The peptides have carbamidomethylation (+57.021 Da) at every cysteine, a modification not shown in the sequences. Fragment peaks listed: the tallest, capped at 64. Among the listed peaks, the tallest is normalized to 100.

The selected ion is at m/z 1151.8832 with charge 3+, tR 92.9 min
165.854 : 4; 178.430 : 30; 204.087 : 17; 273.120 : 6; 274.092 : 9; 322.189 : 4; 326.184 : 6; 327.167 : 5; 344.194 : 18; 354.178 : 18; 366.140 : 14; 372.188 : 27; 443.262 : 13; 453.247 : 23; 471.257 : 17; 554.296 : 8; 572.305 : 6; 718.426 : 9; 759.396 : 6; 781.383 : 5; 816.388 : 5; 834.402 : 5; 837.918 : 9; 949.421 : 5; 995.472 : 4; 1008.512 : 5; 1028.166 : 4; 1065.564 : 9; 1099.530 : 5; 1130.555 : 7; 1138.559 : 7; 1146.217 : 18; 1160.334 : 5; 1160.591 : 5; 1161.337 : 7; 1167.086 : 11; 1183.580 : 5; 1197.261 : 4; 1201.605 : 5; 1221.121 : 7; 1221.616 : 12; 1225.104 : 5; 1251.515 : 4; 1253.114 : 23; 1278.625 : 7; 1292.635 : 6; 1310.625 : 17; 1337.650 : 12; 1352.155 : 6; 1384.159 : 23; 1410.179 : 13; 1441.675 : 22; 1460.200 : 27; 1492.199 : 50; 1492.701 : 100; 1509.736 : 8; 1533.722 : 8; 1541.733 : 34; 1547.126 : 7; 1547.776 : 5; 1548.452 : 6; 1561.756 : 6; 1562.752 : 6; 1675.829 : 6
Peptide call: GTGGVVTDFDGDGM[+15.9949]LDLILSHGESM[+15.9949]AQPLSVFR (0.90)
Mass error: +1.4 ppm
Protein: Cartilage acidic protein 1 (CRTAC1, Q9NQ79)
Order not shown by the fragments: G1-G4, G11-D12, G13-L15, D16-I18, S20-H21, G22-Q27, P28-V31, F32-R33
Fragment ions:
* 322.189 = y2
* 718.426 = y6
* 1337.650 = y12
* 1561.756 = y14
* 781.383 = y14++
* 837.918 = y15++
* 1008.512 = y18++
* 1167.086 = y21++
* 1253.114 = y23++
* 1310.625 = y24++
* 1384.159 = y25++
* 1441.675 = y26++
* 1492.199 = y27++
* 1541.733 = y28++
* 273.120 = b4
* 372.188 = b5
* 471.257 = b6
* 572.305 = b7
* 834.402 = b9
* 949.421 = b10
* 1221.121 = y23-CH4SO++
* 1278.625 = y24-CH4SO++
* 1352.155 = y25-CH4SO++
* 1460.200 = y27-CH4SO++
* 1509.736 = y28-CH4SO++
* 354.178 = b5-H2O
* 453.247 = b6-H2O
* 554.296 = b7-H2O
* 816.388 = b9-H2O
* 344.194 = a5
* 443.262 = a6
* 1130.555 = parent-CH4SO+++
* 1146.217 = parent-NH3+++
* 1221.616 = y23-CH4SO++ iso1
* 1492.701 = y27++ iso1
* 1562.752 = y14 iso1

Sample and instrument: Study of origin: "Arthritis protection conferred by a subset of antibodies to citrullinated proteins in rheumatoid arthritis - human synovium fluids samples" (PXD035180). The sample was taken from Homo sapiens. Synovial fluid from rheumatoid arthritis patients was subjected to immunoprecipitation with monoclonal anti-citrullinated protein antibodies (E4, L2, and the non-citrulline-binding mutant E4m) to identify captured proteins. Conditions of this sample: material: synovial fluid, immunoprecipitated; clinical group: rheumatoid arthritis. The proteins were cleaved with trypsin. The measurements used Orbitrap Fusion Lumos as the mass spectrometer and HCD for fragmentation.